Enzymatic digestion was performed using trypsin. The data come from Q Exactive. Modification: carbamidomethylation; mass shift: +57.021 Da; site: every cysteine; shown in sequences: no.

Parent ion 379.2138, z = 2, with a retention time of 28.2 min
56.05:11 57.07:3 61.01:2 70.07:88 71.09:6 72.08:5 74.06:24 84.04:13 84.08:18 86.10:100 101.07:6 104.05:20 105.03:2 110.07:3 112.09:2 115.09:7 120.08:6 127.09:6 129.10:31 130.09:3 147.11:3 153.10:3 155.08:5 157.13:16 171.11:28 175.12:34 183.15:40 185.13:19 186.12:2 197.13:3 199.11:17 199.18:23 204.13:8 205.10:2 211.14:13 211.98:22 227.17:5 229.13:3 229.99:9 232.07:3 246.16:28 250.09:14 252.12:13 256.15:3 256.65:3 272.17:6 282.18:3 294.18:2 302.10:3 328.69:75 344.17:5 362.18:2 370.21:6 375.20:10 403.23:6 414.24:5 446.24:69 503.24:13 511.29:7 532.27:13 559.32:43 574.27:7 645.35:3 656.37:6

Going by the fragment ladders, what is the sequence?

Precursor at m/z 379.2138 and 2+, hence neutral mass 756.413 Da.

y series, read from the C-terminus, beginning at water plus a proton (19.018):
y1 175.12: +156.10 = R
y2 246.16: +71.04 = A
y3 375.20: +129.04 = E
y4 446.24: +71.04 = A
y5 559.32: +113.08 = L/I
From the end of the y ladder to the whole peptide (MH+): 198.10 = maybe P + T; order not shown

The steps fix [gap 198.10]LAEAR, where a mass stands for residues that they leave open. Leu and Ile weigh the same, so both are written L.

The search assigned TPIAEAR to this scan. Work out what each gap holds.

198.10 Da is TP, whose residues add up to 198.100.
Peptide mass: 756.413 Da (calculated).

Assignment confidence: 99%
Peak identities: 70.07 is P immonium, 74.06 is a1+, 84.04 is E-H2O immonium, 86.10 is L/I immonium, 112.09 is R-NH3 immonium, 157.13 is IA-CO internal, 171.11 is a2+, 175.12 is y1+, 183.15 is PI-CO internal, 185.13 is IA internal, 199.11 is b2+, 211.14 is PI internal, 229.13 is y2-NH3+, 246.16 is y2+, 294.18 is b3-H2O+, 328.69 is y6++, 370.21 is parent-H2O++, 375.20 is y3+, 446.24 is y4+, 559.32 is y5+